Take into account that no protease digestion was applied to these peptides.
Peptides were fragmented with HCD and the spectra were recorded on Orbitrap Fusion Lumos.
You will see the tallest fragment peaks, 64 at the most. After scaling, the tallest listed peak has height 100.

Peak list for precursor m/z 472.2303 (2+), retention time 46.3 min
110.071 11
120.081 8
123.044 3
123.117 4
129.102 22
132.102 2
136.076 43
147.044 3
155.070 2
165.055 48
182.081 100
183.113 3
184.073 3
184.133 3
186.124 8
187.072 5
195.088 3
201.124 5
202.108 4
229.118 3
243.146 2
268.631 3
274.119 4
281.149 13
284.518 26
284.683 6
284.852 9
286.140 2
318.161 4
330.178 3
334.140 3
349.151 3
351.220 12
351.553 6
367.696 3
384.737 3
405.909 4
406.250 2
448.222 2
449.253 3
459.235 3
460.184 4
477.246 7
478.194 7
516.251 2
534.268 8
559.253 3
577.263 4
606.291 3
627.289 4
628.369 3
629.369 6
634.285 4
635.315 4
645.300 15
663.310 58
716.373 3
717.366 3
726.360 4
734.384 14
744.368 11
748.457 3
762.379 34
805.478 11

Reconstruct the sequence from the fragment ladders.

The precursor appears at m/z 472.2303 with charge 2+; its neutral mass is 942.446 Da.

From a start of one proton (1.007), the b ions read from the N-terminal end:
b2 186.124: +185.117 = maybe G + K; order not shown
b3 243.146: +57.022 = G
b4 330.178: +87.032 = S
b5 477.246: +147.068 = F
b6 534.268: +57.022 = G
b7 663.310: +129.042 = E
b8 762.379: +99.069 = V
From the last b ion to the whole peptide (MH+ - H2O): 163.06 = Y

Putting the steps together: (185.117 Da)GSFGEVY. This is not a full sequence.

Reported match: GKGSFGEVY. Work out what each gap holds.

185.117 = GK (calculated 185.116)
Its calculated mass is 942.445 Da, and the precursor gives 942.446.

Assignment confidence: 0.99
Fragment ions:
120.081  imm F
136.076  imm Y
182.081  y1+
186.124  b2+
187.072  internal GE
201.124  internal EV-CO
229.118  internal EV
243.146  b3+
281.149  y2+
286.140  internal GEV
330.178  b4+
334.140  internal FGE
349.151  internal GSFG
449.253  a5+
459.235  b5-H2O+
477.246  b5+
534.268  b6+
635.315  a7+
645.300  b7-H2O+
663.310  b7+
734.384  a8+
744.368  b8-H2O+
762.379  b8+